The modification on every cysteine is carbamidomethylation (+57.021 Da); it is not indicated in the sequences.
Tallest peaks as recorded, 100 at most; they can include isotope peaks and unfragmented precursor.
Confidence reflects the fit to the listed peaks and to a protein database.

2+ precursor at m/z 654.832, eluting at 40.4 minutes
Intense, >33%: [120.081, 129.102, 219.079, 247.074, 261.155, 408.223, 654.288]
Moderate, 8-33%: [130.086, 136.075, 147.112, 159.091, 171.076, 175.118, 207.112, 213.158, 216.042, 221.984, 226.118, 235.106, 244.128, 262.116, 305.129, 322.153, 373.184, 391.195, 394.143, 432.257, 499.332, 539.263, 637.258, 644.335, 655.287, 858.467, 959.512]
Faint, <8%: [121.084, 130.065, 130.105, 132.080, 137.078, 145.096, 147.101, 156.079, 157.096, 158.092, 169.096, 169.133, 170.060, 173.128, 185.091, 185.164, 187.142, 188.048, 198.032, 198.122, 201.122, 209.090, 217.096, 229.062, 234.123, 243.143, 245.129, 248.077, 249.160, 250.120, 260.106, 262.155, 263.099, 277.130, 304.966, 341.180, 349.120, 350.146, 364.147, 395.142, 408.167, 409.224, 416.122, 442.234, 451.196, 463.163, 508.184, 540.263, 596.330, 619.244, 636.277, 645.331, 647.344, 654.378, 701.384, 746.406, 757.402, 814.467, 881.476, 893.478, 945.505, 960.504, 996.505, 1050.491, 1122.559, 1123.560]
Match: WYTTLPDKER
Confidence in the match: good
Next best: none
Molecular formula: C60H89N15O18
Calculated mass: 1307.6510 Da
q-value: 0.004
Protein's organism: Mus musculus
Ion assignments:
* 175.118 = y1
* 432.257 = y3
* 644.335 = y5
* 858.467 = y7
* 959.512 = y8
* 350.146 = b2
* 451.196 = b3
* 158.092 = y1-NH3
* 322.153 = a2
* 136.075 = Y immonium
* 159.091 = W immonium
* 137.078 = Y immonium 13C

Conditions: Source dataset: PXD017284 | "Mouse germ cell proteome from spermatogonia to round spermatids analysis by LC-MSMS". The biological source of the sample is Mus musculus. The sample: material: male germ cells; fraction: fraction 3. Peptides were produced with trypsin as the protease. How were the spectra acquired? On Q Exactive HF, using HCD.